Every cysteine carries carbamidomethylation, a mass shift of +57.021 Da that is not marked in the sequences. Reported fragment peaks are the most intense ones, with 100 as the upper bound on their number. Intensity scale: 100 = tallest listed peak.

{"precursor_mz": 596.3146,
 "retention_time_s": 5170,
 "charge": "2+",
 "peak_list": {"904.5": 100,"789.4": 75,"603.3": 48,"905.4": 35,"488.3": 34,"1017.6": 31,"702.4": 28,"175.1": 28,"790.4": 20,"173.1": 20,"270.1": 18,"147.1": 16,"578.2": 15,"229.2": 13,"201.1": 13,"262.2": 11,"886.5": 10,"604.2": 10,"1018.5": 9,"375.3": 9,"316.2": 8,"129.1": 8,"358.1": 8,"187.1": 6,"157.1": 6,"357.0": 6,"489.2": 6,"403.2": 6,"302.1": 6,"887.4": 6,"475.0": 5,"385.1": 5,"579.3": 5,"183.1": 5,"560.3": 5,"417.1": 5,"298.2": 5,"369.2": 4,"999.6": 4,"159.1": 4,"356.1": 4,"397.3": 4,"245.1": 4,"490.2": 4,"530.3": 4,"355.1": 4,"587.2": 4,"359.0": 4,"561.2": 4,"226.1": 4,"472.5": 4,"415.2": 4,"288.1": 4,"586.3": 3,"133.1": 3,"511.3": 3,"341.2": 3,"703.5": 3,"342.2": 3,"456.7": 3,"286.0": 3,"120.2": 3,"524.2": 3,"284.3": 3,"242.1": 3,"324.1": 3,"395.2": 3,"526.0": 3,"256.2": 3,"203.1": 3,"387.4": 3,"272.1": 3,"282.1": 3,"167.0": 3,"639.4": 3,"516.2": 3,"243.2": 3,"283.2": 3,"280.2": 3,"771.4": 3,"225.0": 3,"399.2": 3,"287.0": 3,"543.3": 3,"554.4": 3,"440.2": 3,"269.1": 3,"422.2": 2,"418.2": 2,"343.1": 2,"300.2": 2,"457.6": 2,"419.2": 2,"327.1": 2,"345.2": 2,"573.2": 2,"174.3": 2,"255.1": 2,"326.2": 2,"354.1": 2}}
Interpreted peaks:
  147.1 a2
  175.1 b2 or y1
  262.2 y2
  270.1 b3-H2O
  288.1 b3
  375.3 y3
  385.1 b4-H2O
  403.2 b4
  488.3 y4
  489.2 y4 iso1
  586.3 y5-NH3
  603.3 y5
  604.2 y5 iso1
  702.4 y6
  703.5 y6 iso1
  771.4 y7-H2O
  789.4 y7
  790.4 y7 iso1
  886.5 y8-H2O
  904.5 y8
  905.4 y8 iso1
  1017.6 y9
  1018.5 y9 iso1
Suggested sequence: SSLDSVDLLSR (confident, 99%)
Modifications: none
Chemical formula: C49H86N14O20
Theoretical neutral mass: 1190.6143 Da
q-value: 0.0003
Source protein: Cytochrome P450-dependent fatty acid hydroxylase (LOC101249297, A0A3Q7I6C6)
Species: Solanum lycopersicum

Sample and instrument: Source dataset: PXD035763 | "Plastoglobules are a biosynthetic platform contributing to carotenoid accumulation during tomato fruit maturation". The specimen is from Solanum lycopersicum. Plastoglobules were isolated from chloroplasts of mature green tomato fruit and chromoplasts of ripe red fruit. Their proteomes were compared to test whether chromoplast plastoglobules act as a carotenoid biosynthesis platform. Two independent biological replicates were analysed per plastid type. Experimental condition: strain: Micro-Tom; material: fruit plastoglobules. The proteins had been digested by trypsin. Analysis was carried out on Orbitrap Exploris 480. Fragment tolerance: 0.5 m/z.